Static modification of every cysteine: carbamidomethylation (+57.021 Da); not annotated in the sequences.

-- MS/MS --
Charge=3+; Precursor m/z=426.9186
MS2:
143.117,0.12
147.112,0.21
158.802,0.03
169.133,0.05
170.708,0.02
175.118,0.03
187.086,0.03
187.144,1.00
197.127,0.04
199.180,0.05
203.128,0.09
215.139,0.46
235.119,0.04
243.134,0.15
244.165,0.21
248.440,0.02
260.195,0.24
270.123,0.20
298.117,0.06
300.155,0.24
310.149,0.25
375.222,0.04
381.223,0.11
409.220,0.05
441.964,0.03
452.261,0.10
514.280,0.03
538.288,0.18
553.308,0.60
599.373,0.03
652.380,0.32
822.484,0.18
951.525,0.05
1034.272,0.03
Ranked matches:
1. TLLEGLVTAHPK | 0.99
Formula: C58H99N15O17; Precursor error: -0.3 ppm; Share of listed intensity explained: 76%; Bond coverage: 9 of 11; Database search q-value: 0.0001; Source protein: rRNA biogenesis protein RRP5 (let-716, Q18038); Protein's organism: Caenorhabditis elegans; Neutral mass: 1277.734 Da
Fragment annotation: 147.112 -> y1 +K | 244.165 -> y2 +P | 381.223 -> y3 +H | 452.261 -> y4 +A | 553.308 -> y5 +T | 652.380 -> y6 +V | 822.484 -> y8 +GL | 951.525 -> y9 +E | 215.139 -> b2 +TL | 197.127 -> b2-H2O | 187.144 -> a2 | 235.119 -> int HP | 243.134 -> int LE | 300.155 -> int LEG | 310.149 -> int TAH | 409.220 -> int VTAH

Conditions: Sample: Caenorhabditis elegans. Sample details: material: whole worm lysate, RNA bait pulldown; time: gravid adult; medium: NGM plates with E. coli HB101. The proteins had been digested by trypsin. Data were collected on Q Exactive. Where isotope peaks gave a fragment's charge, it was converted to its singly charged m/z.